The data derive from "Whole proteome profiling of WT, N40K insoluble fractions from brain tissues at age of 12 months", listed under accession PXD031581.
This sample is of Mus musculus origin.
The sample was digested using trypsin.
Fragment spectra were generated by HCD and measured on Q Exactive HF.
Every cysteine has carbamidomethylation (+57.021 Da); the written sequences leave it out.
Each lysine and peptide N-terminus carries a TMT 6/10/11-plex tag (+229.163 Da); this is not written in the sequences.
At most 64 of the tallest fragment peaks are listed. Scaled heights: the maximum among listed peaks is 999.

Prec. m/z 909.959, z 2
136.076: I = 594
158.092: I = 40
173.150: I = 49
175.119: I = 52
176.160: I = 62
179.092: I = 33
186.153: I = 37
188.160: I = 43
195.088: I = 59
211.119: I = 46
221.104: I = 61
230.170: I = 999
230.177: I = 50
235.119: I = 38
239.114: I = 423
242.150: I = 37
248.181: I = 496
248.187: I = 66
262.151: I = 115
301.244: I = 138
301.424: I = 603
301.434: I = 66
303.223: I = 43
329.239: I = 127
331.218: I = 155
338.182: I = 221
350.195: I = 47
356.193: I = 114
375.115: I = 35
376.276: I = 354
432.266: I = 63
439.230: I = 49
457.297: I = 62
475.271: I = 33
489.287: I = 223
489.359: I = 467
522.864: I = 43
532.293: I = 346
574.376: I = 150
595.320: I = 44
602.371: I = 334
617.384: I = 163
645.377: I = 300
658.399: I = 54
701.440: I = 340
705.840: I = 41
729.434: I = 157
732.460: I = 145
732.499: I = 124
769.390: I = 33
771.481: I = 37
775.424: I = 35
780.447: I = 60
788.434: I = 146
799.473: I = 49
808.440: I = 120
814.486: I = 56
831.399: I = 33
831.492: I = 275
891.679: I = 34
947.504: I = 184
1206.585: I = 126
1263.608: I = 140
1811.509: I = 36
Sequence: TTGIVMDSGDGVTHTV (confidence 99%)
Mods: only the fixed ones; Elemental formula: C73[13C]4H128N19[15N]O28S; Intensity explained: 33%; Cleavages seen: 9 of 15; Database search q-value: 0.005; Precursor neutral mass: 1817.903 Da; Peptide ends: one end was not made by the enzyme; Residues the ladder does not order: M6-D7, S8-D10, V12-T13, H14-V16
Annotated peaks: {"230.170": "intact tag", "303.223": "a1", "331.218": "b1", "338.182": "y3-H2O", "356.193": "y3", "375.115": "DSGD internal", "432.266": "b2", "439.230": "y4-H2O", "489.287": "b3", "574.376": "a4", "595.320": "y6-H2O", "602.371": "b4", "701.440": "b5", "947.504": "b7", "1206.585": "b10", "1263.608": "b11"}